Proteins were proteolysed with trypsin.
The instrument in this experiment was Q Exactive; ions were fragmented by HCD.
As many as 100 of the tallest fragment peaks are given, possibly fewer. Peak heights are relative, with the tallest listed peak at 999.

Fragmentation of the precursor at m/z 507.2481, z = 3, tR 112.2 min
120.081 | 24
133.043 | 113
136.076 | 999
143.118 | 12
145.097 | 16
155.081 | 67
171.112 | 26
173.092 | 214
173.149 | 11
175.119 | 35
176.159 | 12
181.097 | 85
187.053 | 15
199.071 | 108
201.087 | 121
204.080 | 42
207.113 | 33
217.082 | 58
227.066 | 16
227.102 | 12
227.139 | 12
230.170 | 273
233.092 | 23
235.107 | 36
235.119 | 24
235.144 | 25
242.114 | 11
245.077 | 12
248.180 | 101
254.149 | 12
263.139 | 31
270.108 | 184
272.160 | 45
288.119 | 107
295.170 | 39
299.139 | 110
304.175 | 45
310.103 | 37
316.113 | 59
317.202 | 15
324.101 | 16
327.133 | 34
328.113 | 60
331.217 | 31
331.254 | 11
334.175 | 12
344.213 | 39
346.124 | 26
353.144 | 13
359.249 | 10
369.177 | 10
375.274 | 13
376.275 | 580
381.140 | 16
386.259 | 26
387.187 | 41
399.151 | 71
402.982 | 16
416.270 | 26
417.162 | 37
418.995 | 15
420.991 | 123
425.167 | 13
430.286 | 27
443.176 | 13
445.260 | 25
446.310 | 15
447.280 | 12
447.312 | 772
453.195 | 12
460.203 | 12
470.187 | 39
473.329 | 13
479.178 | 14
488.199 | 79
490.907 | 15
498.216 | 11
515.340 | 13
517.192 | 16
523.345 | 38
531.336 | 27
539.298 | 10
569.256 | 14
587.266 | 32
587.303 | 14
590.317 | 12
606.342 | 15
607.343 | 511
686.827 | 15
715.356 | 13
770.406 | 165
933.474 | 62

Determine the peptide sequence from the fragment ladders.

The precursor has m/z 507.2481 and charge 3+, which gives a neutral mass of 1518.722 Da.

y ladder (C-terminus first), start = water + proton (19.018):
y1 376.275: +357.257 = K(+229.16)
y2 447.312: +71.037 = A
y3 607.343: +160.031 = C(+57.02)
y4 770.406: +163.063 = Y
y5 933.474: +163.068 = Y
Spacing between the final y ion and MH+: 586.26 = unidentified residues

b series, reading in from the N-terminus, initial value a proton (1.007):
b2 201.087: +200.080 = possibly A + E (order not shown)
b3 316.113: +115.026 = D
b4 417.162: +101.049 = T
b5 488.199: +71.037 = A
b6 587.266: +99.067 = V

Putting the steps together: [gap 200.080]DTAVYYC(cam)AK(tmt). This is not a full sequence.

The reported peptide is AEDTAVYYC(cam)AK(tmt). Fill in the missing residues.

AE weighs 200.080, for the gap of 200.080.
Whole peptide: calculated 1518.723 Da, measured 1518.722.

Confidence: confident
Peak annotations: 133.043 is Imm-C(cam); 136.076 is Imm-Y; 143.118 is int(AV-CO); 171.112 is int(AV); 173.092 is a2; 199.071 is int(DT-H2O); 201.087 is b2; 217.082 is int(DT); 227.066 is int(ED-H2O); 230.170 is cleaved tag; 235.144 is int(VY-CO); 245.077 is int(ED); 254.149 is int(TAV-H2O); 263.139 is int(VY); 272.160 is int(TAV); 288.119 is a3; 299.139 is int(YY-CO); 304.175 is y3++; 316.113 is b3; 324.101 is int(YC(cam)); 327.133 is int(YY); 328.113 is int(EDT-H2O); 334.175 is int(AVY); 346.124 is int(EDT); 359.249 is y1-NH3; 376.275 is y1; 387.187 is int(DTAV); 399.151 is b4-H2O; 417.162 is b4; 430.286 is y2-NH3; 447.312 is y2; 460.203 is a5; 470.187 is b5-H2O; 488.199 is b5; 569.256 is b6-H2O; 587.266 is b6; 590.317 is y3-NH3; 607.343 is y3; 770.406 is y4; 933.474 is y5